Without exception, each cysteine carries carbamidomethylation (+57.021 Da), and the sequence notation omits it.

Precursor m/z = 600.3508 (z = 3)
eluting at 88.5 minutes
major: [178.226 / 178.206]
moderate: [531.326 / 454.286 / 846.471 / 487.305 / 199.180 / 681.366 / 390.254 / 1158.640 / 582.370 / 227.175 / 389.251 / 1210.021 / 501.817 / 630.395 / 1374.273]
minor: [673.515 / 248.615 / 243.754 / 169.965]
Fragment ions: 531.326 y5; 630.395 y6 +V; 846.471 y8 +SE; 1158.640 y11 +QAL; 227.175 b2 +IL; 199.180 a2
Best match: ILTAK[GG]QALSEVTAALR (confidence 0.90)
Mods: a diglycine remnant of ubiquitin on K5 | Elemental formula: C78H139N23O25 | Precursor error: -0.4 ppm | Cleavages seen: 5 of 15 | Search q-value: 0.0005 | Protein: Stromal interaction molecule 1 (STIM1, Q13586) | Residues: 409-424 | Measured neutral mass: 1798.031 Da | Order not shown by the fragments: T3-K5, Q6-L8, S9-E10, T12-R16

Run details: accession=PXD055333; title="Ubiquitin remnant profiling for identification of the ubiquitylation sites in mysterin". The sample was prepared from Homo sapiens. Conditions of this sample: strain: HEK293T; material: cells; genotype: mysterin wild type overexpression; extract: K-ε-GG ubiquitin remnant peptide enrichment. Enzyme: trypsin. The peptide ions were fragmented by HCD; the mass spectrometer was Orbitrap Fusion Lumos.